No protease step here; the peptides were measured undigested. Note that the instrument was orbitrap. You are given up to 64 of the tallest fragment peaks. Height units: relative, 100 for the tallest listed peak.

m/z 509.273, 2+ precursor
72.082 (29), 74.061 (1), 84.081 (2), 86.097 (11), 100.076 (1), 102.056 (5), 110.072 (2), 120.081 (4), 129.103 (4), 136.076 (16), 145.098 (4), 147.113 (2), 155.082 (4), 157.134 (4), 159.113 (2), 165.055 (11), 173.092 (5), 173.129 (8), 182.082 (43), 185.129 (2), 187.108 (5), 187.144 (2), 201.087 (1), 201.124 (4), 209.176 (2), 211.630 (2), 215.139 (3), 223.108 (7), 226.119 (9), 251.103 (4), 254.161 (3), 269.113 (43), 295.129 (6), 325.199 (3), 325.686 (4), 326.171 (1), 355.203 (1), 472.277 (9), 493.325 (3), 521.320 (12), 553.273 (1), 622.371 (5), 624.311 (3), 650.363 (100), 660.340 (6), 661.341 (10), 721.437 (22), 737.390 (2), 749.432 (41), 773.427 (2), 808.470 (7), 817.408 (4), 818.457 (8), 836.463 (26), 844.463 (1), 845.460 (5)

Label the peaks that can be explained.
72.08 is imm V, 102.06 is imm E, 136.08 is imm Y, 159.11 is int VS-CO, 182.08 is y1, 187.11 is int VS, 211.63 is b4++, 251.10 is y2-H2O, 254.16 is b2, 269.11 is y2, 325.20 is b3, 325.69 is b6++, 326.17 is int PVE, 493.33 is a5, 521.32 is b5, 622.37 is a6, 650.36 is b6, 721.44 is a7, 749.43 is b7, 808.47 is a8, 818.46 is b8-H2O, 836.46 is b8

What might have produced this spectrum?
RPAPVEVSY
Est. probability: 99%

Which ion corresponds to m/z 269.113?
m/z 269.113: y2, the last 2 residues (SY), charge 1+.